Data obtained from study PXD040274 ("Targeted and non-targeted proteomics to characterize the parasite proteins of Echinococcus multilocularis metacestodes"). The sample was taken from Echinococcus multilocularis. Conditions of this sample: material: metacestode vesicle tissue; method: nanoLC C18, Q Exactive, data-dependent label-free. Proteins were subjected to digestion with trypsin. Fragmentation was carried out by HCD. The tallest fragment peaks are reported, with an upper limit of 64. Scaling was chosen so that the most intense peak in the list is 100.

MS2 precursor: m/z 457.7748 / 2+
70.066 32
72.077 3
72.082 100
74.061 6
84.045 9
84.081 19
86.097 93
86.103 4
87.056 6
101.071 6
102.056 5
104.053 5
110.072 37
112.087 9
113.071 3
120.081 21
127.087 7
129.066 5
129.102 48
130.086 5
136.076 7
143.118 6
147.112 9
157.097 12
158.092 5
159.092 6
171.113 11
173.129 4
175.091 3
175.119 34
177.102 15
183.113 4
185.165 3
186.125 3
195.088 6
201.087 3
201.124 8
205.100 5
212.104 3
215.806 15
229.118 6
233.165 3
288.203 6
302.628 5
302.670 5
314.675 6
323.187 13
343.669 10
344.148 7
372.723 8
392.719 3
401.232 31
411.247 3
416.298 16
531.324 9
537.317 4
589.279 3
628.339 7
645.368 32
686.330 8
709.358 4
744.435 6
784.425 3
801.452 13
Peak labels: 175.119: y1, 288.203: y2, 416.298: y3, 531.324: y4, 645.368: y5, 323.187: y5++, 744.435: y6, 372.723: y6++, 801.452: y7, 401.232: y7++, 171.113: b2, 158.092: y1-NH3, 628.339: y5-NH3, 314.675: y5-NH3++, 784.425: y7-NH3, 392.719: y7-NH3++, 143.118: a2, 129.102: internal-GV-CO, 157.097: internal-GV, 72.082: imm. V, 84.081: imm. K-NH3, 86.097: imm. L/I, 87.056: imm. N, 112.087: imm. R-NH3
Candidate: LGVNDKLR (confidence 99%)
Modified residues: none; Elemental formula: C39H71N13O12; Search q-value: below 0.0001; From protein: Clathrin coat assembly protein ap 1 (EmuJ_000044900, A0A087VWU2); Organism: Echinococcus multilocularis; Order taken from the database: none